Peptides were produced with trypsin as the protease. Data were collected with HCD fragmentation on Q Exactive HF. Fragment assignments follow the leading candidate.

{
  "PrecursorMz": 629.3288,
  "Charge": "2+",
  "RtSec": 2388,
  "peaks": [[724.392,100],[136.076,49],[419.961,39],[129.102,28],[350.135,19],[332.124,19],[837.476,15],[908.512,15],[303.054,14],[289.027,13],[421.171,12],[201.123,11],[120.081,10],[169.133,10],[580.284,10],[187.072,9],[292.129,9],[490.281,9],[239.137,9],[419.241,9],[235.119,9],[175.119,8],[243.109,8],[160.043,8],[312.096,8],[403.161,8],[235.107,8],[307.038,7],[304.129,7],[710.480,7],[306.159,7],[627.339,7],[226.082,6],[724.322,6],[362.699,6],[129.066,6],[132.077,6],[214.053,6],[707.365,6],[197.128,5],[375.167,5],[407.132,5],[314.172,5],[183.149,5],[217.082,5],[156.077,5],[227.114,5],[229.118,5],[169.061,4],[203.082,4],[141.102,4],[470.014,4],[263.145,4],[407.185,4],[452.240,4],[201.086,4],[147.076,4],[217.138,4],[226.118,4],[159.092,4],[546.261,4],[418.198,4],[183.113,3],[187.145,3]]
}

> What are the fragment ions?
y6 = 724.392 | immonium Y = 136.076 | b3 = 350.135 | b3-H2O = 332.124 | y7 = 837.476 | y8 = 908.512 | b4 = 421.171 | b2 = 187.072 | internal-GYA = 292.129 | y4 = 490.281 | y3 = 419.241 | internal-PH = 235.119 | y1 = 175.119 | b4-H2O = 403.161 | internal-YA = 235.107 | y2 = 306.159 | y5 = 627.339 | y6(2+) = 362.699 | y6-NH3 = 707.365 | y5(2+) = 314.172 | b2-H2O = 169.061

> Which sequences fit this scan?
{"EGYALPHAIMR": "almost certain, 99%"}